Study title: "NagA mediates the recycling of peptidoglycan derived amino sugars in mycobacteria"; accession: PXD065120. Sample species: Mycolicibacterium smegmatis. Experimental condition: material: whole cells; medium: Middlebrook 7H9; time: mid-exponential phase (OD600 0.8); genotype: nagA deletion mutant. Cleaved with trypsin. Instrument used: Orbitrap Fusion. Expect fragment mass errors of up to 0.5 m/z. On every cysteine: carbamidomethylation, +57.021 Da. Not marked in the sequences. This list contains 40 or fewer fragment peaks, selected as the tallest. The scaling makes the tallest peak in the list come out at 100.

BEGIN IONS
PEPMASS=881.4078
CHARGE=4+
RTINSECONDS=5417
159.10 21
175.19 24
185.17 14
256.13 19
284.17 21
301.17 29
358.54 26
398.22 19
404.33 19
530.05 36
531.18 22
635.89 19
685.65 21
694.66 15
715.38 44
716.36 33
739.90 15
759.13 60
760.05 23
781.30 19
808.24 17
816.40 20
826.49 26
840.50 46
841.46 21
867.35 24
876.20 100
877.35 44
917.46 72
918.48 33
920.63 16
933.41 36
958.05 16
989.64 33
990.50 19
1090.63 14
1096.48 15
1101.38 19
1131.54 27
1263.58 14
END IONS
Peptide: HYAM[Oxidation]TAPDHFTVEYAINPWMDVTTPVDTQR (very likely)
Modified residues: oxidation on M4 | Monoisotopic mass: 3521.6020 Da | Error: +0.0 ppm | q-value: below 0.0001 | Order taken from the database: H1-Y2, A3-E13, I16-N17, P18-M20, D21-V22, P25-D27, T28-Q29
Peak assignments:
159.10 imm(W)
175.19 y1+
301.17 b2+
404.33 y3+
715.38 y6+
759.13 b13++
816.40 y7+
840.50 b14++
876.20 b15++
917.46 y8+
918.48 y8+ isotope
989.64 b17++
1131.54 y10+